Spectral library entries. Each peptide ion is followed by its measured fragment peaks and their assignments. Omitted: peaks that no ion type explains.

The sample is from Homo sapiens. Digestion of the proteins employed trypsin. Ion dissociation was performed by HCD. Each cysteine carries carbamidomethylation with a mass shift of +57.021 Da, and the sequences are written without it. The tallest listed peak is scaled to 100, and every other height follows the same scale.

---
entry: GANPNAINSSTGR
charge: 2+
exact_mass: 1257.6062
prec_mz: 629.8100
msms:
  101.0715: 21  # a2
  129.0658: 22  # b2
  175.1189: 13  # y1
  243.1084: 13  # b3
  283.1401: 24  # int(ANP)
  420.2178: 11  # y4
  500.2470: 11  # y10-NH3++
  507.2541: 22  # y5
  508.7606: 52  # y10++
  621.2949: 100  # y6
  734.3798: 50  # y7
  805.4156: 56  # y8
  919.4573: 37  # y9
  999.4766: 9  # y10-NH3
  1016.5140: 68  # y10
Probability: 99%

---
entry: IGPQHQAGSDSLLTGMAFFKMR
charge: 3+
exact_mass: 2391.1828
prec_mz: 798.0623
msms:
  110.0711: 12  # Imm-H
  120.0802: 28  # Imm-F
  171.1120: 4  # b2
  173.1277: 9  # int(SL-CO)
  175.1184: 28  # y1
  187.1435: 4  # int(LT-CO)
  197.1283: 4  # int(LT-H2O)
  201.1221: 9  # int(SL)
  203.0652: 9  # int(SD)
  215.1378: 13  # int(LT)
  216.0964: 19  # int(AGS)
  226.1176: 25  # int(PQ)
  266.1225: 5  # int(QH)
  276.1691: 9  # int(FK)
  283.1389: 5  # int(GPQ)
  306.1574: 17  # y2
  420.1969: 4  # int(GPQH)
  434.2523: 19  # y3
  491.2351: 4  # int(PQHQ)
  533.2792: 12  # b5
  581.3202: 26  # y4
  619.2917: 9  # int(PQHQAG)
  661.3386: 10  # b6
  711.3657: 4  # y5-NH3
  728.3882: 39  # y5
  732.3773: 5  # b7
  930.4643: 31  # y7
  987.4852: 100  # y8
  991.4531: 5  # b10
  1060.4728: 11  # b11-H2O
  1078.4808: 27  # b11
  1088.5322: 86  # y9
  1191.5687: 16  # b12
  1201.6169: 19  # y10
Probability: 99%

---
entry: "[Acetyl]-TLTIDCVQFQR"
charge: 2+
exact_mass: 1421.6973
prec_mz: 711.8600
msms:
  101.0717: 12  # Imm-Q
  116.0712: 21  # a1
  120.0810: 100  # Imm-F
  133.0432: 13  # Imm-C(cam)
  158.0924: 10  # y1-NH3
  175.1194: 52  # y1
  229.1550: 72  # a2
  239.1379: 18  # b2-H2O
  257.1497: 26  # b2
  340.1898: 21  # b3-H2O
  358.1987: 9  # b3
  450.2493: 15  # y3
  578.3055: 19  # y4
  677.3727: 9  # y5
  837.4085: 36  # y6
  952.4333: 56  # y7
  1065.5151: 28  # y8
  1166.5624: 40  # y9
Probability: 99%